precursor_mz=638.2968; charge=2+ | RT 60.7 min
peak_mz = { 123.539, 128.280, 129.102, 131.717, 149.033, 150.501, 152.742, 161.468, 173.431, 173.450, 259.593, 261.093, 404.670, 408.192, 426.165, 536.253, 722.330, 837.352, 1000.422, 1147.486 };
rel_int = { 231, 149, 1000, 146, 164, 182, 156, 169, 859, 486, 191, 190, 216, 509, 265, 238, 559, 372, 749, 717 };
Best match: KFYDWQC(cam)TK
Confidence in the match: 99%
Elemental formula: C59H82N14O16S | Calculated mass: 1274.5754 Da | Precursor mass error: +2.9 ppm | Matched intensity: 58% | Cleavages seen: 6 of 8 | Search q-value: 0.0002 | Observed mass: 1274.579 Da | Stretches of unproven order: C7-K9
What each peak is: y1-18 at 129.102; y3 at 408.192; int(FYD) at 426.165; y4 at 536.253; y5 at 722.330; y6 at 837.352; y7 at 1000.422; y8 at 1147.486

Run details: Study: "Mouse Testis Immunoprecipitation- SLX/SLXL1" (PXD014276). The biological material was derived from Mus musculus. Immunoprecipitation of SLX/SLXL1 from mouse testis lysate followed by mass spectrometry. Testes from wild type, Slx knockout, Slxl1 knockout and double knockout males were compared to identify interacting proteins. Sample conditions: material: testis lysate; treatment: SLX/SLXL1 antibody immunoprecipitation. Enzymatic digestion was performed using trypsin. Note that fragmentation was by HCD.